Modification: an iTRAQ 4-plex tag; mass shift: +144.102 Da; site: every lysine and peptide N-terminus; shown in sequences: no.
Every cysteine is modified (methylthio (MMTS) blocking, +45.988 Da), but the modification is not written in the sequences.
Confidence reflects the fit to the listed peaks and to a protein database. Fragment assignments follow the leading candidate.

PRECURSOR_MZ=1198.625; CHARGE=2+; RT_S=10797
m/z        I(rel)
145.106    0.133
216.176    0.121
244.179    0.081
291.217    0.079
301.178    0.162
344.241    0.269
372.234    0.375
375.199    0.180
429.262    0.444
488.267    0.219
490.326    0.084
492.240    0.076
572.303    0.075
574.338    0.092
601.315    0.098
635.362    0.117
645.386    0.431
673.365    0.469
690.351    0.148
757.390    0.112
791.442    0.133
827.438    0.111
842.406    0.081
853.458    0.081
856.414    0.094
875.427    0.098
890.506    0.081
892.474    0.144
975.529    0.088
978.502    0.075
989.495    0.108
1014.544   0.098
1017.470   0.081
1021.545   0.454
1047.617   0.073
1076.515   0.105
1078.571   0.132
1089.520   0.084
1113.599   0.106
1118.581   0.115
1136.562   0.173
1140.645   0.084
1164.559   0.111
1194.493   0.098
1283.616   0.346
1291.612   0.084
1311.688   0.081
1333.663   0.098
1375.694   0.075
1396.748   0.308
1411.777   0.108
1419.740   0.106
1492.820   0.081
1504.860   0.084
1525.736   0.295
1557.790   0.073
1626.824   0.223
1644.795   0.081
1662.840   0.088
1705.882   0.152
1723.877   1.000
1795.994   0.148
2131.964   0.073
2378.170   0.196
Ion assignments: [(375.199, "y3 +AER"), (635.362, "y5 +FL"), (791.442, "y7 +GV"), (892.474, "y8 +T"), (1021.545, "y9 +E"), (1136.562, "y10 +D"), (1283.616, "y11 +F"), (1525.736, "y13 +EL"), (1626.824, "y14 +T"), (1723.877, "y15 +P"), (244.179, "b1 +V"), (372.234, "b3 +GA"), (429.262, "b4 +G"), (1113.599, "b10"), (1375.694, "b12 +FD"), (1662.840, "b15 +ETG"), (690.351, "y12-NH3++"), (853.458, "b8-H2O"), (1644.795, "b15-H2O"), (344.241, "a3")]
Interpretation: VGAGPFPTELFDETGVFLAER [very high]
Mods: only the fixed ones
Elemental formula: C108[13C]3H166N25[15N]O33
Intensity explained: 47%
Backbone bonds with an ion: 14 of 20
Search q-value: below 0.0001
Protein: Adenylosuccinate synthetase (purA, P52151)
Residues: 274-294
Observed mass: 2395.235 Da
Residues the ladder does not order: G2-A3, P5-F6, E9-L10, F17-L18, A19-R21

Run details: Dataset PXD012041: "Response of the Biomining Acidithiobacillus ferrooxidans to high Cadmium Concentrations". Sample organism: Acidithiobacillus ferrooxidans ATCC 53993. The sample: strain: ATCC 53993; material: cells; itraq mix: control (114), adapted to 100 mM CdSO4 (115), 60 min shock in 75 mM CdSO4 (116). Protease used: trypsin. MS used: TripleTOF 5600.